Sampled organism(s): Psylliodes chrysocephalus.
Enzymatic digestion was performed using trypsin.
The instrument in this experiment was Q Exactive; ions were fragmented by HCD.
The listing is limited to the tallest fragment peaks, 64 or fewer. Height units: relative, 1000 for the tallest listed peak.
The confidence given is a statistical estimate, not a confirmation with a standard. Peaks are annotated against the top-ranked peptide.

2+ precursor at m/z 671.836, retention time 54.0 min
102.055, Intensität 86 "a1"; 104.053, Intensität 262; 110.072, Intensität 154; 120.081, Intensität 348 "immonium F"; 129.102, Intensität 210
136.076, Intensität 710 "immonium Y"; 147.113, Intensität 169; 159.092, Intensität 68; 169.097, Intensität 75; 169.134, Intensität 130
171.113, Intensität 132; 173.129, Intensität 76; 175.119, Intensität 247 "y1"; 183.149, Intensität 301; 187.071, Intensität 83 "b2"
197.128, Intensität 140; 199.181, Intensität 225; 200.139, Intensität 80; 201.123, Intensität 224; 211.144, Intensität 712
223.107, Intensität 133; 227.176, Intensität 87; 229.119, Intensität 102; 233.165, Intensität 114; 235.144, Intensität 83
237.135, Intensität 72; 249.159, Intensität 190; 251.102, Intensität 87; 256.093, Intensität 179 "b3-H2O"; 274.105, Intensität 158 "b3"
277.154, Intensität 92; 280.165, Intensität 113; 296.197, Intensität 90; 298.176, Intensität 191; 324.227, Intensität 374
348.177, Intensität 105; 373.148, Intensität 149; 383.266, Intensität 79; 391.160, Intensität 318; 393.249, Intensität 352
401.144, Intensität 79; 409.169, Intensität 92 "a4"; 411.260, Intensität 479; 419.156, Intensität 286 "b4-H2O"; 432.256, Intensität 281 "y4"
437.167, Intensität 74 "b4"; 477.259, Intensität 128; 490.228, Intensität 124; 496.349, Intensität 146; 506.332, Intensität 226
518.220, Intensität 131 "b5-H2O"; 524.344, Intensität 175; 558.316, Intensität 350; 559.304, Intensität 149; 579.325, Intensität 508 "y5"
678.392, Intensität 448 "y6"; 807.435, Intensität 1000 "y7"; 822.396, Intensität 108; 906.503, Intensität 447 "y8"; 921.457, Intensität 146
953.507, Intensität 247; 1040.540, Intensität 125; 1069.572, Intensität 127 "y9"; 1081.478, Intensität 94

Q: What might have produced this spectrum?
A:
1. EGSYVEVFGSLR (99%)

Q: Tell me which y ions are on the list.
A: y1, y4, y5, y6, y7, y8 and y9.

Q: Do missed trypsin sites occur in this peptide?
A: No.

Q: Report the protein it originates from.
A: Replication protein A 32 kDa subunit (PSYICH_LOCUS9408, A0A9P0CVR8), residues 113 to 124.